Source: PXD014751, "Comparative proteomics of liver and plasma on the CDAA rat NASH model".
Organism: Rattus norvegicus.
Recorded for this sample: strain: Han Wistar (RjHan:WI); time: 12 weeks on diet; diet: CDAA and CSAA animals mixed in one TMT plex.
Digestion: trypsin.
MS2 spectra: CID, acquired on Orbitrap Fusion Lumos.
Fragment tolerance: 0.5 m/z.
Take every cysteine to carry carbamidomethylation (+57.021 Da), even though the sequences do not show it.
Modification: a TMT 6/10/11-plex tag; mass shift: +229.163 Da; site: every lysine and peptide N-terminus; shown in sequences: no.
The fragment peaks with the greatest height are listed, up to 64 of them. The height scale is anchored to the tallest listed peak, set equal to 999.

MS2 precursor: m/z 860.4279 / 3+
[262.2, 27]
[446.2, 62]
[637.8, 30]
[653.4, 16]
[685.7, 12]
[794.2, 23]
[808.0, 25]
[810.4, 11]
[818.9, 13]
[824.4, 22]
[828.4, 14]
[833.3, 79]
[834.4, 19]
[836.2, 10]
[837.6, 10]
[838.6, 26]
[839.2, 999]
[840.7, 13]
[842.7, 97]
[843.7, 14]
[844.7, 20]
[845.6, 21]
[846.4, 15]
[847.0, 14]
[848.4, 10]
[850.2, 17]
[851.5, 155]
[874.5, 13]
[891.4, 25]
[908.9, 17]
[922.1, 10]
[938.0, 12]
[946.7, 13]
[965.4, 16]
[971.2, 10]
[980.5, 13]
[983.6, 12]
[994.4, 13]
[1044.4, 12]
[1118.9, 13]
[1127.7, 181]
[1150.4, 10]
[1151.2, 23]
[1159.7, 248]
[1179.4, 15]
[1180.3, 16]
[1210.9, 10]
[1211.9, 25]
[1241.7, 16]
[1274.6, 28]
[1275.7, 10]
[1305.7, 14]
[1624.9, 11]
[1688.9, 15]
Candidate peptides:
1. YLNRDPTGQPGGELM(ox)LGGTDSR | good, 90%
Modifications: oxidation on M15
Elemental formula: C105[13C]4H176N31[15N]O38S
Calculated mass: 2578.2649 Da
Share of listed intensity explained: 18%
Backbone bonds with an ion: 4 of 21
Protein match: Cathepsin D (Ctsd, P24268)
Observed mass: 2578.262 Da
Termini: one end was not made by the enzyme
Fragment ions:
[262.2, 27] (y(2))
[446.2, 62] (b(5)^2+)
[637.8, 30] (b(9)^2+)
[653.4, 16] (unassigned)
[685.7, 12] (unassigned)
[794.2, 23] (unassigned)
[808.0, 25] (b(13)^2+)
[810.4, 11] (unassigned)
[818.9, 13] (unassigned)
[824.4, 22] (unassigned)
[828.4, 14] (unassigned)
[833.3, 79] (unassigned)
[834.4, 19] (unassigned)
[836.2, 10] (unassigned)
[837.6, 10] (unassigned)
[838.6, 26] (unassigned)
[839.2, 999] (unassigned)
[840.7, 13] (unassigned)
[842.7, 97] (unassigned)
[843.7, 14] (unassigned)
[844.7, 20] (unassigned)
[845.6, 21] (unassigned)
[846.4, 15] (unassigned)
[847.0, 14] (unassigned)
[848.4, 10] (unassigned)
[850.2, 17] (unassigned)
[851.5, 155] (unassigned)
[874.5, 13] (unassigned)
[891.4, 25] (b(5))
[908.9, 17] (unassigned)
[922.1, 10] (unassigned)
[938.0, 12] (unassigned)
[946.7, 13] (unassigned)
[965.4, 16] (unassigned)
[971.2, 10] (unassigned)
[980.5, 13] (unassigned)
[983.6, 12] (unassigned)
[994.4, 13] (unassigned)
[1044.4, 12] (unassigned)
[1118.9, 13] (unassigned)
[1127.7, 181] (unassigned)
[1150.4, 10] (unassigned)
[1151.2, 23] (unassigned)
[1159.7, 248] (b(20)^2+)
[1179.4, 15] (unassigned)
[1180.3, 16] (unassigned)
[1210.9, 10] (unassigned)
[1211.9, 25] (unassigned)
[1241.7, 16] (unassigned)
[1274.6, 28] (b(9))
[1275.7, 10] (b(9) M+1)
[1305.7, 14] (unassigned)
[1624.9, 11] (unassigned)
[1688.9, 15] (unassigned)